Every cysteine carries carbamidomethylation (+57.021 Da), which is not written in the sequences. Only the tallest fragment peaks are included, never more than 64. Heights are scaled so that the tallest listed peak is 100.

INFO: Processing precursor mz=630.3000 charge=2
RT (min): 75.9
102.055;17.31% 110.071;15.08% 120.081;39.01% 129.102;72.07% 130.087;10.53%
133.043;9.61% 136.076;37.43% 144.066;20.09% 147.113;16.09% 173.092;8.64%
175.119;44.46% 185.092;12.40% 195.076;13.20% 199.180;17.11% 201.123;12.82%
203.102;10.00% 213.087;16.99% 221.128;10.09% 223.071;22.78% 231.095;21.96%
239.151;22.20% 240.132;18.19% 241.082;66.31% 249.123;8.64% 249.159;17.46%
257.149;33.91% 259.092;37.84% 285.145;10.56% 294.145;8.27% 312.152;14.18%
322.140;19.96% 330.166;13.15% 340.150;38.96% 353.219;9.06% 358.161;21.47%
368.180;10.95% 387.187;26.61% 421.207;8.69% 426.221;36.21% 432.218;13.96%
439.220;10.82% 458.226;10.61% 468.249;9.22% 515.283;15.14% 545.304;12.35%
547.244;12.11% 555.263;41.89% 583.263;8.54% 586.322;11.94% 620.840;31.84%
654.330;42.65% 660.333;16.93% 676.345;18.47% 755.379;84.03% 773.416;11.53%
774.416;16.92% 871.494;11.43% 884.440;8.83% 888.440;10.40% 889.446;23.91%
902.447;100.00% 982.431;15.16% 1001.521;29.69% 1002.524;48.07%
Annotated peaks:
175.119,y1
426.221,y4
555.263,y5
654.330,y6
755.379,y7
902.447,y8
1001.521,y9
259.092,b2
358.161,b3
884.440,y8-H2O
241.082,b2-H2O
340.150,b3-H2O
144.066,a1
231.095,a2
330.166,a3
201.123,internal TV
221.128,internal FT-CO
249.123,internal FT
387.187,internal TVEG
102.055,E immonium
110.071,H immonium
120.081,F immonium
Match: [Acetyl]-ESVFTVEGGHR
Est. probability: 99%
Lower-ranked matches: nothing close
Formula: C54H82N16O19 | Explained intensity: 50% | From protein: Prohibitin-2 (PHB2, Q99623) | Position in protein: 38-48 | Protein's organism: Homo sapiens | Neutral mass: 1258.585 Da

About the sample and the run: The sample was prepared from Homo sapiens. Enzymatic digestion was performed using trypsin. The method of fragmentation was HCD.